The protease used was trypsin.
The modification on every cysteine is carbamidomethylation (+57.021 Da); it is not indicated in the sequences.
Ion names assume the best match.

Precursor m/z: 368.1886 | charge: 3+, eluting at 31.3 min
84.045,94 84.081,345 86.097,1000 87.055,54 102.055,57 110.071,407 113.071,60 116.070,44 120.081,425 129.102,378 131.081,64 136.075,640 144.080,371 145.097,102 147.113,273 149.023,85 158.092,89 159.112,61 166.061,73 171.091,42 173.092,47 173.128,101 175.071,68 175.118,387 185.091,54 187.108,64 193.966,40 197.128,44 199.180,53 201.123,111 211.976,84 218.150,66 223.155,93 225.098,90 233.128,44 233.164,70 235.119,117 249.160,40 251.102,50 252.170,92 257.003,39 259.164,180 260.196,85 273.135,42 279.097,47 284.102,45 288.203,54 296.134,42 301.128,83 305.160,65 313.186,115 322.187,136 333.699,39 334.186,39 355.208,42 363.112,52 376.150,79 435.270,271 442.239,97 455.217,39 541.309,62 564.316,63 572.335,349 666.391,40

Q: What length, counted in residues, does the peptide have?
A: Peptide length = 10 residues.

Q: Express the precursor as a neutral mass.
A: From (m/z − 1.00728) × 3 we get 1101.544 Da.

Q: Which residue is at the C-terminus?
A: Lysine (K).

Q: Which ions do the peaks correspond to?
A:
m/z 84.081: immonium K-NH3
m/z 110.071: immonium H
m/z 129.102: y1-H2O
m/z 136.075: immonium Y
m/z 147.113: y1
m/z 185.091: b2
m/z 201.123: y2-NH3
m/z 218.150: y2
m/z 296.134: internal SHA
m/z 355.208: y3
m/z 376.150: internal PYD
m/z 442.239: y4
m/z 541.309: y5

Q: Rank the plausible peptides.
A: SPYDVVSHAK [99%]